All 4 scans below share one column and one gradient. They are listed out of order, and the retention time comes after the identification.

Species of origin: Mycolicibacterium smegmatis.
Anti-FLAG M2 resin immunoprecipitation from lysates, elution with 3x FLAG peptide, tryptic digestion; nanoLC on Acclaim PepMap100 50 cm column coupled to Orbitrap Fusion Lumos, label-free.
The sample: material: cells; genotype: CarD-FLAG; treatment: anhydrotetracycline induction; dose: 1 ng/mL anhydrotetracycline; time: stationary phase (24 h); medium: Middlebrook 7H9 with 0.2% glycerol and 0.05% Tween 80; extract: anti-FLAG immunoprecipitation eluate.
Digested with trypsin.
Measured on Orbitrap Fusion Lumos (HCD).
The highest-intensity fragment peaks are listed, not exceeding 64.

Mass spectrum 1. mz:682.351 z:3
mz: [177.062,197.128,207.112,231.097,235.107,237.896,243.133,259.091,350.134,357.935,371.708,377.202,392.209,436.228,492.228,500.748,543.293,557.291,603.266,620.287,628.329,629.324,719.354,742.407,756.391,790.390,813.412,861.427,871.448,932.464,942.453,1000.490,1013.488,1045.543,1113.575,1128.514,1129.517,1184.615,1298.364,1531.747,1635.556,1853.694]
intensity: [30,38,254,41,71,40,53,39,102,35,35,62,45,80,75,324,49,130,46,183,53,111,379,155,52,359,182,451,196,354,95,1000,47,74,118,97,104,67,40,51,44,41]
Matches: {"TRIEELEEIAAAVQDTEK": "near certain, 99%"}
Fragment ions:
| m/z | ion |
|---|---|
| 377.202 | y3 |
| 492.228 | y4 |
| 620.287 | y5 |
| 719.354 | y6 |
| 790.390 | y7 |
| 861.427 | y8 |
| 932.464 | y9 |
| 1045.543 | y10 |
| 629.324 | b5 |
| 742.407 | b6 |
| 371.708 | b6 2+ |
| 871.448 | b7 |
| 436.228 | b7 2+ |
| 1000.490 | b8 |
| 500.748 | b8 2+ |
| 1113.575 | b9 |
| 557.291 | b9 2+ |
| 1184.615 | b10 |
| 628.329 | b11 2+ |
| 231.097 | internal TE |
| 243.133 | internal IE |
| 259.091 | internal EE |
Another precursor seems to contribute: SFDAEGFADYLK (2+, m/z 681.81): b2 235.107, b3 350.134, y6 756.391, y7 813.412, y8 942.453, y9 1013.488, y10 1128.514
Recorded at 55.3 min

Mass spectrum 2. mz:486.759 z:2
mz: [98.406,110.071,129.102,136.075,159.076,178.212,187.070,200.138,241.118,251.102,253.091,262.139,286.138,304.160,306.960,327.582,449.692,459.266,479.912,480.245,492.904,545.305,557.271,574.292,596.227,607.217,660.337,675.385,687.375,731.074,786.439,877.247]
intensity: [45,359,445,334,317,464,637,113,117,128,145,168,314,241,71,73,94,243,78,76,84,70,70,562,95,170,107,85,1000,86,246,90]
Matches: {"DAVLDNAVR": "near certain, 99%"}
Fragment ions:
| m/z | ion |
|---|---|
| 459.266 | y4 |
| 574.292 | y5 |
| 687.375 | y6 |
| 786.439 | y7 |
| 187.070 | b2 |
| 286.138 | b3 |
| 557.271 | y5-NH3 |
| 159.076 | a2 |
Recorded at 25.3 min

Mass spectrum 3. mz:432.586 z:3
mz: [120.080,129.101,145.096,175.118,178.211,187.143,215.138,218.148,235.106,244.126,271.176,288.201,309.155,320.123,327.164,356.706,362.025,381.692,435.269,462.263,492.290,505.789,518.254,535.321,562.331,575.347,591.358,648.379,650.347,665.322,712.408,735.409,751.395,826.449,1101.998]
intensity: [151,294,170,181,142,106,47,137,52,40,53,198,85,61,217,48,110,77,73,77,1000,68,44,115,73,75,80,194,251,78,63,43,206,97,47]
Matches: {"TALALNHLVSTR": "near certain, 99%"}
Fragment ions:
| m/z | ion |
|---|---|
| 175.118 | y1 |
| 462.263 | y4 |
| 575.347 | y5 |
| 712.408 | y6 |
| 356.706 | y6 2+ |
| 826.449 | y7 |
| 505.789 | y9 2+ |
| 562.331 | y10 2+ |
| 145.096 | a2 |
Recorded at 30.9 min

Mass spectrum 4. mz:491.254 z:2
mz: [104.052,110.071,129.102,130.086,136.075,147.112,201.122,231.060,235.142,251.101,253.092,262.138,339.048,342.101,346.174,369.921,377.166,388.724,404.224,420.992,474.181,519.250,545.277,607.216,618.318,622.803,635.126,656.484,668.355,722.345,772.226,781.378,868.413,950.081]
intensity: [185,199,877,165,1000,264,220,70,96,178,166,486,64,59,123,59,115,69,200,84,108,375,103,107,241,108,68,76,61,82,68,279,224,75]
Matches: {"LSYVDQTR": "near certain, 99%"}
Fragment ions:
| m/z | ion |
|---|---|
| 404.224 | y3 |
| 519.250 | y4 |
| 618.318 | y5 |
| 781.378 | y6 |
| 868.413 | y7 |
| 201.122 | b2 |
| 346.174 | b3-H2O |
| 251.101 | internal SY |
| 136.075 | Imm-Y |
Recorded at 19.0 min